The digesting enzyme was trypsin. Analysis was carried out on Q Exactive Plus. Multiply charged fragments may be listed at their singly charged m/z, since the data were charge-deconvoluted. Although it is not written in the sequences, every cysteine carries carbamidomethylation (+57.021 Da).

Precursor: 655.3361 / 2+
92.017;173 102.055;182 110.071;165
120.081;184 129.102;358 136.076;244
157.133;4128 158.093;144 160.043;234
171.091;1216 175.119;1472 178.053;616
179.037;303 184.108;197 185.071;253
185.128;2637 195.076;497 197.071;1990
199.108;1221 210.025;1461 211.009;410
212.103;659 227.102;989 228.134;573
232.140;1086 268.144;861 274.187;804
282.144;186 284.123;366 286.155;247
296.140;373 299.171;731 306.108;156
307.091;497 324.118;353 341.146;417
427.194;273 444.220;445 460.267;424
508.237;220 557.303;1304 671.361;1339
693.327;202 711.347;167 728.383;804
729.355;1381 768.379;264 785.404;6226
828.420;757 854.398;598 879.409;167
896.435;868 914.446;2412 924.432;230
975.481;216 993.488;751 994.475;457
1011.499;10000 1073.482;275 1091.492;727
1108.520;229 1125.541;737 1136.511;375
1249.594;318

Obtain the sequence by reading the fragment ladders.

The precursor appears at m/z 655.3361 with charge 2+; its neutral mass is 1308.658 Da.

y series, C-terminal residue first, counted from water plus a proton (19.018):
y1 175.119: +156.101 = R
y2 274.187: +99.068 = V
y3 460.267: +186.080 = W
y5 671.361: +211.094 = perhaps N + P (order unknown)
y6 728.383: +57.022 = G
y7 785.404: +57.021 = G
y8 914.446: +129.042 = E
y9 1011.499: +97.053 = P
y10 1125.541: +114.042 = N
Whole peptide (MH+) minus the last y ion: 184.12 = perhaps A + L/I (order unknown)

Series: b; read from: N-terminus; start: a proton (1.007):
b2 185.128: +184.121 = perhaps A + L/I (order unknown)
b3 299.171: +114.043 = N

Result: [184.121 Da]NPEGG[211.094 Da]WVR, incomplete where a mass is shown.

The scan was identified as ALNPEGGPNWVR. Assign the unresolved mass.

The gap of 184.121 is AL, calculated 184.121.
The gap of 211.094 is PN, calculated 211.096.
Total: 1308.657 Da calculated, 1308.658 Da from the precursor.

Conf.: very high, 99%
Peaks accounted for:
immonium E: 102.055
a(2): 157.133
y(1)-NH3: 158.093
y(1): 175.119
internal-NP-CO: 184.108
b(2): 185.128
internal-PE-CO: 199.108
internal-NP: 212.103
internal-PE: 227.102
internal-LN: 228.134
y(2): 274.187
b(3)-NH3: 282.144
internal-PEG: 284.123
internal-WV: 286.155
b(3): 299.171
internal-NPE: 341.146
y(3): 460.267
b(5)-NH3: 508.237
y(5): 671.361
y(6): 728.383
y(7)-NH3: 768.379
y(7): 785.404
y(8)-H2O: 896.435
y(8): 914.446
y(9)-H2O: 993.488
y(9)-NH3: 994.475
y(9): 1011.499
y(10)-NH3: 1108.520
y(10): 1125.541